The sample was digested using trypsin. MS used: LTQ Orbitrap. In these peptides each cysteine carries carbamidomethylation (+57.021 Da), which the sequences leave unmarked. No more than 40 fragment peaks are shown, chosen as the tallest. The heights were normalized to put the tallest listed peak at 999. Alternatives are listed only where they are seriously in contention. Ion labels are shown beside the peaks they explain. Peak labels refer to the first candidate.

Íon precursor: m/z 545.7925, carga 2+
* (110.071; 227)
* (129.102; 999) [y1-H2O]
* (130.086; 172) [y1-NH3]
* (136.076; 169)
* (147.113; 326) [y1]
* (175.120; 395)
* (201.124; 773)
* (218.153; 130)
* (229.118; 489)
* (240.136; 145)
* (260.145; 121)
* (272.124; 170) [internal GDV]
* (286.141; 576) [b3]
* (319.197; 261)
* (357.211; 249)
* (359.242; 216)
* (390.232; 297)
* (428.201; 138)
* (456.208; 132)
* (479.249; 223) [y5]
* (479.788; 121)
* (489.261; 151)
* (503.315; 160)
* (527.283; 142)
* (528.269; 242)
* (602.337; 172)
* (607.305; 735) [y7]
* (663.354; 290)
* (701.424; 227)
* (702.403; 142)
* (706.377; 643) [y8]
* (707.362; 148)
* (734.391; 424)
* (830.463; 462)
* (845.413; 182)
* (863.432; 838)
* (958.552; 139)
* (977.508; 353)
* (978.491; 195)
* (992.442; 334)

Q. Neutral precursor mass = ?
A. The neutral mass is 1089.570 Da, from (m/z − 1.00728) × 2.

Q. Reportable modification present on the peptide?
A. Modifications to report: none.

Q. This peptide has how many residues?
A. 12 amino acid residues.

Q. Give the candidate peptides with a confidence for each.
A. IGDVVGASGTSK
Confidence in the match: confident
Probably mixed in: VEEACIATAK, 2+, precursor 546.28. Ions: 218.153: y2; 229.118: b2; 319.197: y3; 663.354: y6; 734.391: y7; 863.432: y8